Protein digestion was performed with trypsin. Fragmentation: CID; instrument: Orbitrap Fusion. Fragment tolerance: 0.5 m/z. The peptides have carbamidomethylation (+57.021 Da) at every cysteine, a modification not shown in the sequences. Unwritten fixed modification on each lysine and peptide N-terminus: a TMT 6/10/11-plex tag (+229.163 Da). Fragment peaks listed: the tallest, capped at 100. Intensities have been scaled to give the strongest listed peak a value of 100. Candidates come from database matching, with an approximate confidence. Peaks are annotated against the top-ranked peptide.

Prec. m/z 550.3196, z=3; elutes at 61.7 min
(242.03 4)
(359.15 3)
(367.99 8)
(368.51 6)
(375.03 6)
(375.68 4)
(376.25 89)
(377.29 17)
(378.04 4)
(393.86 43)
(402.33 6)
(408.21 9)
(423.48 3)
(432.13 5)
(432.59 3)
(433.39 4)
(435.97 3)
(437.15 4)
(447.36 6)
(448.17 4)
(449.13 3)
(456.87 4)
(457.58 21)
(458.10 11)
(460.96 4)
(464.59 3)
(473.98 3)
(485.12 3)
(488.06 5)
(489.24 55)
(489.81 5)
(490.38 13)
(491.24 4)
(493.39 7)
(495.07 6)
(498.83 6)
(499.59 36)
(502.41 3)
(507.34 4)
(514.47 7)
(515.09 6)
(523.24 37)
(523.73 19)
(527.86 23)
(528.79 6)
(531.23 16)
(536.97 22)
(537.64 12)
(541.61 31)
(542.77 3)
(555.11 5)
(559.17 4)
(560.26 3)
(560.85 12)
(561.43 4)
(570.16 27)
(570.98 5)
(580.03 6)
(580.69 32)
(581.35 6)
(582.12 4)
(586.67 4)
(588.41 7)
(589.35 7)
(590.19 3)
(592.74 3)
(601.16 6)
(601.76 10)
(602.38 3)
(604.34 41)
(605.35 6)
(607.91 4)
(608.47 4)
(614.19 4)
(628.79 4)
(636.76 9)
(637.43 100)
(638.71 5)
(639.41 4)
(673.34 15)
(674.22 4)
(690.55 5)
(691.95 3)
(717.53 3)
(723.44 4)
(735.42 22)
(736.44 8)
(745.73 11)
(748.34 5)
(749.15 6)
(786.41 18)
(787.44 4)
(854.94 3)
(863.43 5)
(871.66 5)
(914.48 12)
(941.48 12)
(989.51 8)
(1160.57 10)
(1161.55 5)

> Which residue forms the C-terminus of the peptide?
Lysine (K)

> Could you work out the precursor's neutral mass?
Computed: 1647.937 Da. Method: (m/z − 1.00728) × 3.

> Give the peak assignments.
y1 +K at 376.25, y2 +I at 489.24, y3 +D at 604.34, y4 +M at 735.42, y5 +Q at 863.43, b5 at 673.34, b6 +L at 786.41, b6^2+ at 393.86, b7 +Q at 914.48, b7^2+ at 457.58, b8^2+ +M at 523.24, b9 +D at 1160.57, b9^2+ at 580.69, b10^2+ +I at 637.43, y1 iso1 at 377.29, y3 iso1 at 605.35, b5 iso1 at 674.22, y4 iso1 at 736.44, b6 iso1 at 787.44, b9 iso1 at 1161.55

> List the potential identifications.
DGISALQMDIK 0.99

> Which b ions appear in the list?
b5, b6, b7, b8, b9 and b10.

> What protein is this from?
Polyribonucleotide nucleotidyltransferase (pnp, Q8X9M3), residues 500 to 510.